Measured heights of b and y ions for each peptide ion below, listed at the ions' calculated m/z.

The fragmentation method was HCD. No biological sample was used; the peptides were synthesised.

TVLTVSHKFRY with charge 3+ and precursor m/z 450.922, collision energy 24
201.123 = 120 = b2+
468.756 = 20 = y7++
519.280 = 110 = y8++
575.822 = 999 = y9++
625.356 = 40 = y10++

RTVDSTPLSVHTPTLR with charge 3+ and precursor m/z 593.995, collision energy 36
175.119 = 220 = y1+
258.156 = 10 = b2+
288.203 = 20 = y2+
357.224 = 20 = b3+
362.709 = 230 = y6++
379.196 = 80 = b7++
412.243 = 20 = y7++
455.759 = 80 = y8++
472.251 = 350 = b4+
479.254 = 60 = b9++
486.303 = 869 = y4+
559.283 = 160 = b5+
560.827 = 90 = y10++
587.351 = 839 = y5+
597.317 = 130 = b11++
647.841 = 70 = b12++
660.331 = 999 = b6+
724.410 = 869 = y6+
823.478 = 180 = y7+
870.468 = 160 = b8+
910.510 = 440 = y8+
957.500 = 320 = b9+
1023.595 = 100 = y9+
1056.568 = 400 = b10+
1120.647 = 90 = y10+

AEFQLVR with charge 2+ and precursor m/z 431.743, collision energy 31
175.119 = 200 = y1+
201.087 = 310 = b2+
274.187 = 140 = y2+
331.703 = 40 = y5++
387.271 = 360 = y3+
515.330 = 370 = y4+
662.398 = 999 = y5+
791.441 = 90 = y6+

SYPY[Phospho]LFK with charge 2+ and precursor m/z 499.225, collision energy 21
251.103 = 300 = b2+
374.177 = 899 = y5++
455.709 = 30 = y6++
650.295 = 20 = y4+
747.348 = 999 = y5+

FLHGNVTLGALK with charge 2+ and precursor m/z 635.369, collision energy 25
147.113 = 50 = y1+
260.197 = 30 = y2+
261.160 = 20 = b2+
388.255 = 30 = y4+
398.219 = 160 = b3+
501.340 = 20 = y5+
505.293 = 999 = y10++
561.835 = 90 = y11++
569.283 = 20 = b5+
602.387 = 20 = y6+
668.352 = 20 = b6+
701.456 = 20 = y7+
815.499 = 30 = y8+
872.520 = 250 = y9+
939.505 = 20 = b9+
1009.579 = 90 = y10+
1010.542 = 50 = b10+
1123.626 = 30 = b11+

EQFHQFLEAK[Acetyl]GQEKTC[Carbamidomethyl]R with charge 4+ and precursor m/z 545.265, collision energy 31
175.119 = 60 = y1+
258.108 = 20 = b2+
282.650 = 20 = y4++
335.150 = 30 = y2+
350.178 = 20 = y8+++
373.857 = 70 = y9+++
411.200 = 60 = y6++
436.197 = 200 = y3+
439.711 = 400 = y7++
524.764 = 460 = y8++
560.282 = 819 = y9++
564.292 = 140 = y4+
591.962 = 180 = y14+++
624.804 = 999 = y10++
640.984 = 70 = y15+++
670.294 = 20 = b5+
681.346 = 280 = y11++
693.335 = 170 = y5+
754.880 = 70 = y12++
817.363 = 70 = b6+
818.909 = 80 = y13++
821.393 = 100 = y6+
878.415 = 420 = y7+
1048.520 = 60 = y8+

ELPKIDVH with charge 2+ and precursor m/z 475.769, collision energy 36
156.077 = 579 = y1+
243.134 = 120 = b2+
255.145 = 529 = y2+
306.179 = 50 = y5++
354.706 = 999 = y6++
370.172 = 120 = y3+
411.248 = 80 = y7++
483.256 = 290 = y4+
581.366 = 70 = b5+
611.351 = 230 = y5+
696.393 = 40 = b6+
708.404 = 460 = y6+

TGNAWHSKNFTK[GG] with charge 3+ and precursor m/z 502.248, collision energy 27
131.081 = 170 = y1++
159.076 = 310 = b2+
261.156 = 190 = y1+
273.119 = 110 = b3+
334.151 = 10 = b6++
344.156 = 80 = b4+
362.203 = 120 = y2+
441.714 = 20 = b8++
488.254 = 100 = y7++
498.736 = 30 = b9++
509.272 = 50 = y3+
530.236 = 20 = b5+
572.270 = 70 = b10++
581.294 = 140 = y8++
616.812 = 300 = y9++
622.794 = 120 = b11++
667.295 = 30 = b6+
673.834 = 999 = y10++
702.344 = 549 = y11++
751.410 = 30 = y5+
754.327 = 20 = b7+
838.442 = 100 = y6+
882.422 = 30 = b8+
975.501 = 70 = y7+
1143.533 = 50 = b10+

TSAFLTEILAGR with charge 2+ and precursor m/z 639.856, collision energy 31
175.119 = 180 = y1+
189.087 = 130 = b2+
232.140 = 80 = y2+
260.124 = 270 = b3+
303.178 = 150 = y3+
407.193 = 140 = b4+
416.262 = 170 = y4+
436.764 = 10 = y8++
510.298 = 20 = y9++
520.277 = 50 = b5+
529.346 = 230 = y5+
658.388 = 330 = y6+
750.367 = 20 = b7+
759.436 = 999 = y7+
872.520 = 569 = y8+
1019.588 = 290 = y9+
1090.625 = 170 = y10+
1177.658 = 10 = y11+

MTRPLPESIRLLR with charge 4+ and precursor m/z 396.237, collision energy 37
175.119 = 470 = y1+
195.102 = 30 = b3++
233.095 = 20 = b2+
243.628 = 10 = b4++
279.198 = 20 = y4++
288.203 = 80 = y2+
328.538 = 40 = y8+++
335.740 = 40 = y5++
379.256 = 480 = y6++
389.197 = 240 = b3+
401.287 = 180 = y3+
443.777 = 300 = y7++
450.617 = 70 = y11+++
484.300 = 480 = y12+++
486.249 = 80 = b4+
492.303 = 999 = y8++
548.846 = 110 = y9++
597.372 = 440 = y10++
599.333 = 130 = b5+
757.504 = 20 = y6+
886.547 = 10 = y7+
983.600 = 60 = y8+

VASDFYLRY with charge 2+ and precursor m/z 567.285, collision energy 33
171.113 = 300 = b2+
182.081 = 10 = y1+
258.145 = 30 = b3+
338.182 = 70 = y2+
373.172 = 30 = b4+
451.266 = 140 = y3+
614.330 = 260 = y4+
761.398 = 500 = y5+
876.425 = 220 = y6+
952.489 = 10 = b8+
963.457 = 999 = y7+
1034.494 = 460 = y8+

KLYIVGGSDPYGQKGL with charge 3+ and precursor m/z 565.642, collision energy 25
132.102 = 20 = y1+
189.123 = 30 = y2+
242.186 = 20 = b2+
317.218 = 50 = y3+
337.715 = 20 = b6++
366.226 = 10 = b7++
381.711 = 999 = y7++
405.250 = 30 = b3+
439.224 = 70 = y8++
445.277 = 10 = y4+
467.256 = 60 = b9++
482.740 = 10 = y9++
502.298 = 270 = y5+
511.251 = 20 = y10++
515.782 = 70 = b10++
518.334 = 110 = b4+
539.762 = 30 = y11++
589.296 = 30 = y12++
617.402 = 170 = b5+
665.362 = 150 = y6+
674.424 = 40 = b6+
731.445 = 50 = b7+
762.414 = 320 = y7+
782.412 = 60 = b15++
818.477 = 60 = b8+
877.441 = 10 = y8+
933.504 = 380 = b9+
1030.557 = 20 = b10+
1078.516 = 10 = y11+

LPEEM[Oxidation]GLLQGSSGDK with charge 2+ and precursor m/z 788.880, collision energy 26
147.113 = 38 = y1+
211.144 = 115 = b2+
340.187 = 38 = b3+
406.193 = 38 = y4+
469.229 = 38 = b4+
550.247 = 269 = y6+
678.305 = 192 = y7+
732.338 = 999 = y14++
786.370 = 38 = b7+
791.389 = 230 = y8+
961.495 = 269 = y10+
1027.513 = 77 = b9+
1108.530 = 115 = y11+
1237.573 = 115 = y12+
1366.615 = 154 = y13+